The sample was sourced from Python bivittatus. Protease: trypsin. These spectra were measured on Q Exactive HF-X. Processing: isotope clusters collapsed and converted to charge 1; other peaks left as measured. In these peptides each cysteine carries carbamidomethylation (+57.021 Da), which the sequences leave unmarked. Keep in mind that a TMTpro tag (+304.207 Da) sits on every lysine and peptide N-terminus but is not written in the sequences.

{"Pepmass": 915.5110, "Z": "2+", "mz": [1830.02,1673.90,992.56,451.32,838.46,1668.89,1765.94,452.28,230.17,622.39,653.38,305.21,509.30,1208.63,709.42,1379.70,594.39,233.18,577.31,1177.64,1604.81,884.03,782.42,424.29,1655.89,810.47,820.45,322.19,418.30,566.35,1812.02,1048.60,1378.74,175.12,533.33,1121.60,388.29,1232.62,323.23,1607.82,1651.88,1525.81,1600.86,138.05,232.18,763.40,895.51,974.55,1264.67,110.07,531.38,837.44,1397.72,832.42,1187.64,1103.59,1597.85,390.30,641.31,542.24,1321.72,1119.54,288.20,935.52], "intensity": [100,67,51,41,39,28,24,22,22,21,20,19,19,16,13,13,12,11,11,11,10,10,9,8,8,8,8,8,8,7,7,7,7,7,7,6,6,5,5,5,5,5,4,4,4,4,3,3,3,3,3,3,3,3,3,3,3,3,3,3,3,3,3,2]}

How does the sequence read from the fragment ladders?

Precursor record: m/z 915.5110 | charge 2+ | neutral mass 1829.007 Da.

The y series goes from the C-terminus, and its starting value is water plus a proton (19.018):
y1 451.32: +432.30 = K(+304.21)
y2 566.35: +115.03 = D
y3 653.38: +87.03 = S
y4 782.42: +129.04 = a mass that would fit E
y5 895.51: +113.09 = L/I
y6 992.56: +97.05 = P
y7 1121.60: +129.04 = E
y8 1208.63: +87.03 = S
y9 1321.72: +113.09 = L/I
y10 1378.74: +57.02 = G
Gap from the last y ion to MH+: 451.27 = F with the terminal +304.21

b ions, from the N-terminus, starting at a proton (1.007):
b1 452.28: +451.27 = F with the terminal +304.21
b2 509.30: +57.02 = G
b3 622.39: +113.09 = L/I
b4 709.42: +87.03 = S
b5 838.46: +129.04 = E
b6 935.52: +97.06 = P
b7 1048.60: +113.08 = L/I
b8 1177.64: +129.04 = a mass that would fit E
b9 1264.67: +87.03 = S
b10 1379.70: +115.03 = D
Going from the last b ion to the whole peptide (MH+ minus water): 432.30 = K(+304.21)

Result: FGLSEPL{129.04}SDK, incomplete where a mass is shown. Leu and Ile weigh the same, so both are written L.

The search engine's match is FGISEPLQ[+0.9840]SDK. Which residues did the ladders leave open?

129.04 = Q[+0.9840] (calculated 129.043)
Its calculated mass is 1829.007 Da, and the precursor gives 1829.007.

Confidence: firm, 99%
Annotation: 305.21 = cleaved tag | 424.29 = a1 | 451.32 = y1 | 452.28 = b1 | 509.30 = b2 | 542.24 = int PLQ[+0.9840]SD | 566.35 = y2 | 594.39 = a3 | 622.39 = b3 | 653.38 = y3 | 709.42 = b4 | 782.42 = y4 | 810.47 = a5 | 820.45 = b5-H2O | 838.46 = b5 | 895.51 = y5 | 935.52 = b6 | 974.55 = y6-H2O | 992.56 = y6 | 1048.60 = b7 | 1103.59 = y7-H2O | 1121.60 = y7 | 1177.64 = b8 | 1208.63 = y8 | 1264.67 = b9 | 1321.72 = y9 | 1378.74 = y10 | 1379.70 = b10 | 1830.02 = precursor